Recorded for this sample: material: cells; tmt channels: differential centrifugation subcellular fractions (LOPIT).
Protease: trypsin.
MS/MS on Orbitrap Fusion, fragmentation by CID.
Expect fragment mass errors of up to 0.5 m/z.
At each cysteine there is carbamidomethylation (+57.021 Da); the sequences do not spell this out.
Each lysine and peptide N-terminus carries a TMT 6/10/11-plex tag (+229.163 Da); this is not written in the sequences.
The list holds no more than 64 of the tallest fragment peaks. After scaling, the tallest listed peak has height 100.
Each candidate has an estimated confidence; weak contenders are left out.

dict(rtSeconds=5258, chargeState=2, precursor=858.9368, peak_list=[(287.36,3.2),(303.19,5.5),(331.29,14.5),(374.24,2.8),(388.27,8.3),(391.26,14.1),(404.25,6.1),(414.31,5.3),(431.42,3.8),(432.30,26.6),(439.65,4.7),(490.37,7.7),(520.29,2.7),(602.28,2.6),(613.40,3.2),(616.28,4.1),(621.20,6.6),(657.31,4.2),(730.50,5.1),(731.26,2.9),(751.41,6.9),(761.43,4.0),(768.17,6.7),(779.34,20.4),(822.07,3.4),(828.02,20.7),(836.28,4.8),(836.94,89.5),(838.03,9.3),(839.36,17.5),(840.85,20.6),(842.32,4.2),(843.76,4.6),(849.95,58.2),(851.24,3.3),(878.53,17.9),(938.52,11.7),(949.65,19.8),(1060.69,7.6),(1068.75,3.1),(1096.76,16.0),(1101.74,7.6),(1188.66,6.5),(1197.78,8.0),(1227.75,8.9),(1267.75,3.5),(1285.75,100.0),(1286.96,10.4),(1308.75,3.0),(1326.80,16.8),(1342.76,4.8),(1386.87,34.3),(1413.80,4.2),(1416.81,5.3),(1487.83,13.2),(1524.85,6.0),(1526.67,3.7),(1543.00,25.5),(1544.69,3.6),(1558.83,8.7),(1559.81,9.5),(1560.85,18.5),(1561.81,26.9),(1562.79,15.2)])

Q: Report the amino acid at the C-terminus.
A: R (arginine).

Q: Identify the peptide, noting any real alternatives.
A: TTPSYVAFTESER 99%

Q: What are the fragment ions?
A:
ion	m/z
a1+	303.19
b1+	331.29
y3-NH3+	374.24
y3+	391.26
a2+	404.25
b2-H2O+	414.31
b2+	432.30
y4+	520.29
b4+	616.28
y5+	621.20
b5-H2O+	761.43
b5+	779.34
y7+	839.36
parent-H2O++	849.95
b6+	878.53
y8+	938.52
b7+	949.65
a8+	1068.75
b8+	1096.76
y9+	1101.74
y10+	1188.66
b9+	1197.78
y11-H2O+	1267.75
y11+	1285.75
b10-H2O+	1308.75
b10+	1326.80
y12+	1386.87
b11+	1413.80
b12-H2O+	1524.85
b12+	1543.00